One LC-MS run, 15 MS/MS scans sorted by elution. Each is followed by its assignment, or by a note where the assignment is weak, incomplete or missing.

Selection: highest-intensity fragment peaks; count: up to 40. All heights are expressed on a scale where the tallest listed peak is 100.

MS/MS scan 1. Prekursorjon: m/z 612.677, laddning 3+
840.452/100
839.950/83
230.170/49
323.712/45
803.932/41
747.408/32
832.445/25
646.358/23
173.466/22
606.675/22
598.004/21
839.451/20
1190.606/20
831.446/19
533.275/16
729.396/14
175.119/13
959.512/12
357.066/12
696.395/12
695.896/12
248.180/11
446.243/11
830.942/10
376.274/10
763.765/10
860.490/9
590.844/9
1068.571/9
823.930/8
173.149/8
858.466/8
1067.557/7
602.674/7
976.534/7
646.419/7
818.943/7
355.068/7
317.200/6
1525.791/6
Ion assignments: nothing assigned
Sequence: unassigned
Measured neutral mass: 1835.009 Da

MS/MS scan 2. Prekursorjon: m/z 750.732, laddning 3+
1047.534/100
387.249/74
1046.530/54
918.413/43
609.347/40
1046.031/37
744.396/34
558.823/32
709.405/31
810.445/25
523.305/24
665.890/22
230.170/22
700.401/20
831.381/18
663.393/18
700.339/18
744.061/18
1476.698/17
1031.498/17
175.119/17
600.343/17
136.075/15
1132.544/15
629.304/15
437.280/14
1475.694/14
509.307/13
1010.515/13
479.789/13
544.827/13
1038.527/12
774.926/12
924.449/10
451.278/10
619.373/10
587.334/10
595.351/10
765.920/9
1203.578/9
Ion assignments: 175.12 y1 +R | 629.30 y5 | 700.34 y6 +A | 831.38 y7 +M | 918.41 y8 +S | 1031.50 y9 +L | 1132.54 y10 +T | 1203.58 y11 +A | 1475.69 y15 | 387.25 b3++ +[TMT6plex]-AK[TMT6plex]D | 451.28 b5++ +GA | 479.79 b6++ +G | 523.31 b7++ +S | 558.82 b8++ +A | 609.35 b9++ +T | 665.89 b10++ +L | 709.41 b11++ +S | 774.93 b12++ +M | 810.45 b13++ +A | 600.34 b9-H2O++ | 700.40 b11-H2O++ | 765.92 b12-H2O++ | 744.06 precursor-H2O+++ | 744.40 precursor-NH3+++ | 136.08 Imm-Y | 230.17 whole tag | 1476.70 y15 13C
Sequence: [TMT6plex]-AK[TMT6plex]DGAGSATLSMAYAGYR at M+2
Confidence: 99%
Alternatives: nothing close
Calculated mass: 2247.1723 Da | Source protein: Malate dehydrogenase (CTHT_0070260, G0SHJ7) | Organism: Chaetomium thermophilum | Measured neutral mass: 2249.174 Da (M+2 peak) | Order not fixed by the main ion series: A1-D3, G4-A5, Y14-Y17

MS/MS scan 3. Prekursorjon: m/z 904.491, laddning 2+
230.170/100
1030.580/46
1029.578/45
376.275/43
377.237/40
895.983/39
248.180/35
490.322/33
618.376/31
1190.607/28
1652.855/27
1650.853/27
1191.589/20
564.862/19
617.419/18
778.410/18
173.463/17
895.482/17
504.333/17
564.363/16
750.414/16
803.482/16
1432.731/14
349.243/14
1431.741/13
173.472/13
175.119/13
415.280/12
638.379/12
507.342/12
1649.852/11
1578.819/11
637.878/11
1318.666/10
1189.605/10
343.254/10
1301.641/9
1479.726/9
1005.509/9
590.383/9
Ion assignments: 376.28 y1 +K[TMT6plex] | 504.33 y2 +Q | 617.42 y3 +L | 803.48 y5 +GE | 1029.58 y7 +PE | 1189.61 y8 +C[Carbamidomethyl] | 377.24 b1 +[TMT6plex]-F | 490.32 b2 +L | 618.38 b3 +Q | 778.41 b4 +C[Carbamidomethyl] | 349.24 a1 | 590.38 a3 | 750.41 a4 | 895.48 precursor-NH3++ | 230.17 whole tag | 895.98 precursor-NH3++ 13C | 1030.58 y7 13C | 1190.61 y8 13C
Sequence: [TMT6plex]-FLQC[Carbamidomethyl]PEGELQK[TMT6plex] at M+1
Confidence: 99%
Alternatives: nothing close
Calculated mass: 1805.9752 Da | Source protein: RuvB-like helicase (CTHT_0006170, G0RYC2) | Organism: Chaetomium thermophilum | Measured neutral mass: 1806.967 Da (M+1 peak) | Order not fixed by the main ion series: P5-E6, G7-E8

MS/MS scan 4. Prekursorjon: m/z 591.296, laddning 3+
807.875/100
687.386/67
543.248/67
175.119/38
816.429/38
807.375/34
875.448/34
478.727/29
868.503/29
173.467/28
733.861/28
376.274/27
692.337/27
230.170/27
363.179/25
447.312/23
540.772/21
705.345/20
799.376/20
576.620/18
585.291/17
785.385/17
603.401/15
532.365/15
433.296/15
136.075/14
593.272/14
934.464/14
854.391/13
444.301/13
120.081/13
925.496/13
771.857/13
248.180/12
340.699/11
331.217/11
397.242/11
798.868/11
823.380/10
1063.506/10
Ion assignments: 175.12 y1 +R | 363.18 y3 +GM | 593.27 y5 +TE | 692.34 y6 +V | 478.73 y8++ +LE[Cation:Na] | 543.25 y9++ +E | 331.22 b1 +[TMT6plex]-T | 444.30 b2 +L | 687.39 b4 +QD | 816.43 b5 +E | 1063.51 b7-NH3 | 585.29 precursor-H2O+++ | 230.17 whole tag
Sequence: [TMT6plex]-TLQDELEVTEGMR + a sodium ion in place of a proton (+21.982 Da) (site open)
Confidence: 90%
Alternatives: nothing close
Source protein: Mitochondrial heat shock protein 60-like protein (CTHT_0006080, G0RYB3) | Organism: Chaetomium thermophilum | Measured neutral mass: 1770.866 Da

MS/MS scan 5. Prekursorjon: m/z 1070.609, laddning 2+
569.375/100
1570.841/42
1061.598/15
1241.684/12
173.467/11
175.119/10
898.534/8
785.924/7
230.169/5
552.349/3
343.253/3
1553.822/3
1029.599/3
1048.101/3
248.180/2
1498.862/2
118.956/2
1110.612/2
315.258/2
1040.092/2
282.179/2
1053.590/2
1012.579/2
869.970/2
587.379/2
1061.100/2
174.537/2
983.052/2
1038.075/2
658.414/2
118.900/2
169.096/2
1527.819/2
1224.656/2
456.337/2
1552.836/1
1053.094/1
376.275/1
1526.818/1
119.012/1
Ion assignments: 175.12 y1 +R | 569.38 y5 | 898.53 y8 +TLD | 1110.61 y10 +PD | 1552.84 y14 | 343.25 b1 +[TMT6plex]-I | 456.34 b2 +I | 587.38 b3 +M | 658.41 b4 +A | 1029.60 b7 +TNR | 1241.68 b9 +PD | 1570.84 b12 +TLD | 785.92 b12++ | 869.97 b14++ +PA | 983.05 b16++ +LL | 552.35 y5-NH3 | 1012.58 b7-NH3 | 1224.66 b9-NH3 | 1553.82 b12-NH3 | 315.26 a1 | 1061.10 precursor-H2O++ | 1061.60 precursor-NH3++ | 169.10 internal-PA | 282.18 internal-PAL | 230.17 whole tag
Sequence: [TMT6plex]-IIMATNRPDTLDPALLR at M+1
Confidence: 99%
Alternatives: nothing close
Calculated mass: 2138.2084 Da | Source protein: 26S protease subunit RPT4 (26S protease subunit SUG2)-like protein (CTHT_0003750, G0RZQ0) | Organism: Chaetomium thermophilum | Measured neutral mass: 2139.203 Da (M+1 peak) | Order not fixed by the main ion series: T5-R7, P8-D9, T10-D12, P13-A14

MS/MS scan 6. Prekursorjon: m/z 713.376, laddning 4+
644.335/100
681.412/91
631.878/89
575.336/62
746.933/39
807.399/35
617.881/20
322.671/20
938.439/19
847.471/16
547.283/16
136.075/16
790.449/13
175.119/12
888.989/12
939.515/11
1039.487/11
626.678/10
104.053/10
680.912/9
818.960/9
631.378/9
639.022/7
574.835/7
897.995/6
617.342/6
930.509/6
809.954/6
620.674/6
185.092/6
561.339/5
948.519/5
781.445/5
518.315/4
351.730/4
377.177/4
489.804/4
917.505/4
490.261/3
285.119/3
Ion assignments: 175.12 y1 +R | 377.18 y3 +SD | 490.26 y4 +L | 547.28 y5 +G | 644.34 y6 +P | 322.67 y6++ | 807.40 y7 +Y | 351.73 b2++ +[TMT6plex]-K[TMT6plex]D | 489.80 b4++ +LY | 518.32 b5++ +G | 575.34 b6++ +N | 631.88 b7++ +I | 681.41 b8++ +V | 746.93 b9++ +M | 790.45 b10++ +S | 818.96 b11++ +G | 847.47 b12++ +G | 898.00 b13++ +T | 948.52 b14++ +T | 781.45 b10-H2O++ | 809.95 b11-H2O++ | 888.99 b13-H2O++ | 939.52 b14-H2O++ | 104.05 Imm-M | 136.08 Imm-Y
Sequence: [TMT6plex]-K[TMT6plex]DLYGNIVMSGGTTM[Oxidation]YPGLSDR at M+1
Confidence: 90%
Alternatives: nothing close
Calculated mass: 2848.4505 Da | Source protein: Actin (CTHT_0062070, G0SE15) | Organism: Chaetomium thermophilum | Measured neutral mass: 2849.475 Da (M+1 peak) | Order not fixed by the main ion series: K1-D2, L3-Y4, S20-D21

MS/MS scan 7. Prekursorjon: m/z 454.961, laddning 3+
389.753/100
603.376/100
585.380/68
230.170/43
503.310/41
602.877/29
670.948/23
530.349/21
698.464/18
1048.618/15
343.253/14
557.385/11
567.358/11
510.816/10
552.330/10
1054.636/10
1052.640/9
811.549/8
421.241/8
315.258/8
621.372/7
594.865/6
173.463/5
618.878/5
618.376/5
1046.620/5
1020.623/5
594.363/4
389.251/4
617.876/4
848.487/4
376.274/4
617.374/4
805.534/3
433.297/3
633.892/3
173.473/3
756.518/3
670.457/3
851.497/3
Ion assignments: nothing assigned
Sequence: no reliable match
Measured neutral mass: 1361.861 Da

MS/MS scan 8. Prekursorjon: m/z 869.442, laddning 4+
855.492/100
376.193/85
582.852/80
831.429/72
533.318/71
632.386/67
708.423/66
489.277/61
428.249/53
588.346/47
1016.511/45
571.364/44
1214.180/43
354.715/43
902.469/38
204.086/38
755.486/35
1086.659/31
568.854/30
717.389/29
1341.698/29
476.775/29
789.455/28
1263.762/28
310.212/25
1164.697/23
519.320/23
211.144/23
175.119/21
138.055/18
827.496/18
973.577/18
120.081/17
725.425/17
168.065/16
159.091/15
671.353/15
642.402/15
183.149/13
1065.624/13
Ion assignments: 175.12 y1 +R | 376.19 y3 +SN | 489.28 y4 +I | 588.35 y5 +V | 717.39 y6 +E | 831.43 y7 +N | 902.47 y8 +A | 1016.51 y9 +N | 571.36 b3 +[TMT6plex]-LID | 708.42 b4 +H | 354.72 b4++ | 855.49 b5 +F | 428.25 b5++ | 476.78 b6++ +P | 1065.62 b7 +L | 533.32 b7++ | 1164.70 b8 +V | 582.85 b8++ | 1263.76 b9 +V | 632.39 b9++ | 725.43 b10++ +W | 789.46 b11++ +Q | 827.50 a5 | 183.15 internal-PL-CO | 211.14 internal-PL | 310.21 internal-PLV | 120.08 Imm-F | 159.09 Imm-W
Sequence: [TMT6plex]-LIDHFPLVVWQTGSGTQSNM[Oxidation]NANEVISNR at M+2
Confidence: 95%
Alternatives: nothing close
Calculated mass: 3471.7408 Da | Source protein: fumarate hydratase (CTHT_0012530, G0S168) | Organism: Chaetomium thermophilum | Measured neutral mass: 3473.739 Da (M+2 peak) | Order not fixed by the main ion series: L1-D3, T12-M20, S27-N28

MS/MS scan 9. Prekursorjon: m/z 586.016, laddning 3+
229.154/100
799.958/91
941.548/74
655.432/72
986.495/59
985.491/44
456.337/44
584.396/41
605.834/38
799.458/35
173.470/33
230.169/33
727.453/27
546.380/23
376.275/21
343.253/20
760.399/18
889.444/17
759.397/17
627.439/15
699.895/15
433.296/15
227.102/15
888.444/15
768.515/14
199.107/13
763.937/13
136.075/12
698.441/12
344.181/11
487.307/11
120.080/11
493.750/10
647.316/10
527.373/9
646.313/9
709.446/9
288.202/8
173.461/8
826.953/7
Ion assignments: 376.28 y1 +K[TMT6plex] | 433.30 y2 +G | 546.38 y3 +I | 698.44 b6 | 136.08 Imm-Y | 230.17 whole tag
Sequence: [TMT6plex]-GAVGALLVYDIGK[TMT6plex], carrying a sodium ion in place of a proton (+21.982 Da) at an undetermined site
Confidence: 40%
Alternatives: nothing close
Measured neutral mass: 1755.026 Da

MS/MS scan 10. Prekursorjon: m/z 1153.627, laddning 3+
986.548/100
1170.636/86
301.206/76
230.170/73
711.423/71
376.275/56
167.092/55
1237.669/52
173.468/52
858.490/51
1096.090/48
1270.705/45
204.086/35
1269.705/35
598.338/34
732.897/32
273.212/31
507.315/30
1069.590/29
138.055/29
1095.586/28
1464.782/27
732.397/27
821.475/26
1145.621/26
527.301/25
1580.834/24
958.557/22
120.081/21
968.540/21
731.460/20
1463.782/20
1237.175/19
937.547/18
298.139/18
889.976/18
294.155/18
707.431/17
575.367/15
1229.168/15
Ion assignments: 376.28 y1 +K[TMT6plex] | 507.32 y2 +M | 707.43 y4 +SI | 821.48 y5 +N | 968.54 y6 +F | 1069.59 y7 +T | 1463.78 y10 +H[Carbamidomethyl]VT | 732.40 y10++ | 1237.18 y21++ | 301.21 b1 +[TMT6plex]-A | 527.30 b3 +PE | 598.34 b4 +A | 711.42 b5 +L | 858.49 b6 +F | 986.55 b7 +Q | 1170.64 b9 +PS | 1269.71 b10 +V | 1095.59 b19++ | 273.21 a1 | 958.56 a7 | 294.16 internal-H[Carbamidomethyl]V | 298.14 internal-PEA | 120.08 Imm-F | 230.17 whole tag | 732.90 y10++ 13C | 1096.09 b19++ 13C | 1237.67 y21++ 13C | 1270.71 b10 13C | 1464.78 y10 13C
Sequence: [TMT6plex]-APEALFQPSVLGLESGGIH[Carbamidomethyl]VTTFNSIMK[TMT6plex]
Confidence: 75%
Alternatives: nothing close
Measured neutral mass: 3457.859 Da

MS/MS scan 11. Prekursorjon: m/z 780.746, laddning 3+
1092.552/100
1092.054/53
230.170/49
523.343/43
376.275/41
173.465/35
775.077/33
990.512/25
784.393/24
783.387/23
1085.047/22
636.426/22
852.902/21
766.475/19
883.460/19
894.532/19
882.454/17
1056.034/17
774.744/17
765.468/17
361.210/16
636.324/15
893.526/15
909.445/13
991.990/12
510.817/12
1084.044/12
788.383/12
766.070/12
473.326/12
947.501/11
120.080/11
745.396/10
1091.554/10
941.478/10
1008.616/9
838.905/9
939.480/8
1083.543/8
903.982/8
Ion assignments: nothing assigned
Sequence: no confident match
Measured neutral mass: 2339.216 Da

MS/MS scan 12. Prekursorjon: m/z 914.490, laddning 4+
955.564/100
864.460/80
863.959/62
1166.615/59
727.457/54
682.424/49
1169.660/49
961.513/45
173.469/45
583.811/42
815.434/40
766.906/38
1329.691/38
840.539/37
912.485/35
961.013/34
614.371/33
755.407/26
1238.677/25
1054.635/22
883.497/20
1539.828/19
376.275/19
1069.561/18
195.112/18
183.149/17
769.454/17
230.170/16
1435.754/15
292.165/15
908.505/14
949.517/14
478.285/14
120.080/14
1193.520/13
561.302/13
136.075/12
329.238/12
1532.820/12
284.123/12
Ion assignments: 682.42 y6 | 769.45 y7 +S | 883.50 y8 +N | 1069.56 y10 +GE | 1166.62 y11 +P | 583.81 y11++ | 1435.75 y14 +PTA | 766.91 y15++ +P | 815.43 y16++ +P | 863.96 y17++ +P | 912.49 y18++ +P | 961.01 y19++ +P | 329.24 b1 +[TMT6plex]-V | 614.37 b4 +LGD | 727.46 b5 +L | 840.54 b6 +L | 955.56 b7 +D | 1054.64 b8 +V | 1169.66 b9 +D | 1329.69 b10 +C[Carbamidomethyl] | 1539.83 b12 +PL | 195.11 internal-PP | 284.12 internal-PGE | 292.17 internal-PPP | 561.30 internal-PPPPTA | 230.17 whole tag | 864.46 y17++ 13C | 961.51 y19++ 13C
Sequence: [TMT6plex]-VLGDLLDVDC[Carbamidomethyl]PLPPPPPPPPTAPGENSPPIISR at M+1
Confidence: 99%
Alternatives: nothing close
Calculated mass: 3652.9378 Da | Source protein: DNA mismatch repair protein HSM3 N-terminal domain-containing protein (CTHT_0032000, G0S4X4) | Organism: Chaetomium thermophilum | Measured neutral mass: 3653.931 Da (M+1 peak) | Order not fixed by the main ion series: L2-D4, P11-L12, P20-A22, G24-E25, P28-R33

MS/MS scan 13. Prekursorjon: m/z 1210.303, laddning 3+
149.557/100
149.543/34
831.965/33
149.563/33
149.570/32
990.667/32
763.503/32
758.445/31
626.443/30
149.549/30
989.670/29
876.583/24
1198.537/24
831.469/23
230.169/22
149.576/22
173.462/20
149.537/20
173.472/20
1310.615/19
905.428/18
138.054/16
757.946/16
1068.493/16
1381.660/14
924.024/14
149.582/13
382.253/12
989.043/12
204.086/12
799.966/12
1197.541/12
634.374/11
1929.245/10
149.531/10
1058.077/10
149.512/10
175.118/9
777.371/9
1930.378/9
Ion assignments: 175.12 y1 +R | 777.37 y7 | 905.43 y9 +GA | 1068.49 y10 +Y | 1197.54 y11 +E | 1310.62 y12 +L | 1381.66 y13 +A | 626.44 b4 | 763.50 b5 +H | 382.25 b5++ | 876.58 b6 +I | 989.67 b7 +I | 757.95 b13++ | 831.47 b14++ +M[Oxidation] | 1058.08 b19-H2O++ | 230.17 whole tag | 758.45 b13++ 13C | 831.97 b14++ 13C | 990.67 b7 13C | 1198.54 y11 13C
Sequence: [TMT6plex]-LLGIHIIGPNAGEM[Oxidation]IAEGTLALEYGASSEDIAR at M+2
Confidence: 90%
Alternatives: nothing close
Calculated mass: 3625.8865 Da | Source protein: Dihydrolipoamide dehydrogenase (CTHT_0048590, G0SB20) | Organism: Chaetomium thermophilum | Measured neutral mass: 3627.887 Da (M+2 peak) | Order not fixed by the main ion series: L1-I4, G8-E13, I15-L20, G25-A26, S27-A32

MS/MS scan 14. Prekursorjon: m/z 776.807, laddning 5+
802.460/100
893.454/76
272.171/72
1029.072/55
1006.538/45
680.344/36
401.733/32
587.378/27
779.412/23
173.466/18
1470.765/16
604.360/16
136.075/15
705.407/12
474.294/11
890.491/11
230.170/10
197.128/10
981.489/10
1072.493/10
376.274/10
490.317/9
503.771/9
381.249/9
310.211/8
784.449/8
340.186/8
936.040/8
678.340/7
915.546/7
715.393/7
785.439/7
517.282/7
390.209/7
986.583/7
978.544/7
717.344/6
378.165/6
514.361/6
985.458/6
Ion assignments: 376.27 y1 +K[TMT6plex] | 490.32 y2 +N | 604.36 y3 +N | 705.41 y4 +T | 802.46 y5 +P | 401.73 y5++ | 915.55 y6 +I | 986.58 y7 +A | 517.28 b3 +[TMT6plex]-EAS | 680.34 b4 +Y | 779.41 b5 +V | 893.45 b6 +N | 1006.54 b7 +I | 784.45 y5-H2O | 785.44 y5-NH3 | 978.54 a7 | 197.13 internal-PV | 310.21 internal-IPV | 340.19 internal-PLE | 378.17 internal-YVD | 381.25 internal-PVIA | 717.34 internal-PLEYVD | 136.08 Imm-Y | 230.17 whole tag
Sequence: [TMT6plex]-EASYVNIPVIALC[Carbamidomethyl]DTDSPLEYVDVAIPTNNK[TMT6plex] at M+1
Confidence: 90%
Alternatives: nothing close
Calculated mass: 3878.0065 Da | Source protein: Small ribosomal subunit protein uS2 (RPS0, G0RYF9) | Organism: Chaetomium thermophilum | Measured neutral mass: 3878.999 Da (M+1 peak) | Order not fixed by the main ion series: E1-S3, P8-V24

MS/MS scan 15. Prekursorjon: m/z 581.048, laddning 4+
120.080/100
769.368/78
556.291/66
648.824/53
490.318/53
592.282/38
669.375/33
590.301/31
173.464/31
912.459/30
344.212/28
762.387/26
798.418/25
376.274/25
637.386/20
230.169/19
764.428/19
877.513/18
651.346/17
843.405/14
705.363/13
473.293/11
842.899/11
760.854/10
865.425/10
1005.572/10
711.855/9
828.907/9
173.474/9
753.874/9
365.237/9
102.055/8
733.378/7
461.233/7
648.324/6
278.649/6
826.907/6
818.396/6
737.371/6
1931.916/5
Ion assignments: 376.27 y1 +K[TMT6plex] | 490.32 y2 +N | 637.39 y3 +F | 592.28 y7++ | 648.82 y8++ +L | 705.36 y9++ +L | 762.39 y10++ +N | 826.91 y11++ +E | 344.21 b1 +[TMT6plex]-N | 556.29 b3 +PD | 669.38 b4 +L | 798.42 b5 +E | 912.46 b6 +N | 473.29 y2-NH3 | 753.87 y10-NH3++ | 818.40 y11-NH3++ | 102.06 Imm-E | 120.08 Imm-F | 230.17 whole tag
Sequence: [TMT6plex]-NPDLENLLFDDFFNK[TMT6plex] and a sodium ion in place of a proton (+21.982 Da), position not fixed by the fragments
Confidence: 90%
Alternatives: nothing close
Source protein: 6-phosphogluconate dehydrogenase, decarboxylating (CTHT_0060270, G0SEZ8) | Organism: Chaetomium thermophilum | Measured neutral mass: 2320.163 Da

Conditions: Sample species: Thermochaetoides thermophila. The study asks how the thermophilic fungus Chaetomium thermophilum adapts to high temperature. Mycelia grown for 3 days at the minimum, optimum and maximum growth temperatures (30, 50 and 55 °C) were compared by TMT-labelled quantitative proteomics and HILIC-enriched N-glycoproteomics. Recorded for this sample: strain: CGMCC 3.17990; material: mycelium; medium: CCM medium; time: 3 days growth; temperature: 30, 50 and 55 °C mixed in one TMT set; fraction: 1. Proteins were digested with trypsin. Spectra were acquired by HCD fragmentation; the instrument was Q Exactive Plus.